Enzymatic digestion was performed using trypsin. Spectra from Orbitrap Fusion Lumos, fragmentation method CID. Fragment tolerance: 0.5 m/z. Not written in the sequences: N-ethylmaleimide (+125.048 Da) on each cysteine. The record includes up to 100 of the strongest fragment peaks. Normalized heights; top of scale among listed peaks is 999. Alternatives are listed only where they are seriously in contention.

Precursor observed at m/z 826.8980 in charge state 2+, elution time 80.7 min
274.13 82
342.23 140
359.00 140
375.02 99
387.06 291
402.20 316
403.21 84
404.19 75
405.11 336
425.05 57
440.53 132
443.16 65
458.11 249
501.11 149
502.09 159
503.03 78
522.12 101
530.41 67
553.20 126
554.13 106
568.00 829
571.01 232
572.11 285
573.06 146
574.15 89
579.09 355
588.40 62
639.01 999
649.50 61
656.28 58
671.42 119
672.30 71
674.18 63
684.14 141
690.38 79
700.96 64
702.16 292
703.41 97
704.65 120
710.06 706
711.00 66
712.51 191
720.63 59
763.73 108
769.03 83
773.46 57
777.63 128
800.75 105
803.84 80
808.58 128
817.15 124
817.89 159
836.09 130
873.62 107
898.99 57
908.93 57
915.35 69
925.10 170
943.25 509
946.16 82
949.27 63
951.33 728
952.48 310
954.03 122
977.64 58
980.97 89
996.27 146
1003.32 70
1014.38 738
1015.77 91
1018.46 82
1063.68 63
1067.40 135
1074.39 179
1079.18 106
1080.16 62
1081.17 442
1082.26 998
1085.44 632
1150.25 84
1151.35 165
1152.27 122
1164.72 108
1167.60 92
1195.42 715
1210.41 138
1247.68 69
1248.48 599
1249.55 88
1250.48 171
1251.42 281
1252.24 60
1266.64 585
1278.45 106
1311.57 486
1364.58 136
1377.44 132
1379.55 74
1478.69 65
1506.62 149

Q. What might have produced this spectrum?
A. DLLTEEELAAYEEK
Confidence: 99%

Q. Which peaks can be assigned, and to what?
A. 342.23 b3, 387.06 y3-H2O, 405.11 y3, 425.05 b4-H2O, 443.16 b4, 568.00 y4, 572.11 b5, 639.01 y5, 656.28 y11(2+), 710.06 y6, 711.00 y6 M+1, 817.89 precursor-H2O(2+), 915.35 a8, 943.25 b8, 996.27 b9-H2O, 1014.38 b9, 1067.40 b10-H2O, 1081.17 y9, 1085.44 b10, 1210.41 y10, 1248.48 b11, 1249.55 b11 M+1, 1311.57 y11, 1377.44 b12, 1478.69 a13, 1506.62 b13

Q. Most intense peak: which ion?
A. You are looking at y5 at m/z 639.01, which corresponds to the last 5 residues (AYEEK), charge 1+.

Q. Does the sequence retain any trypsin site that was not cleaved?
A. No.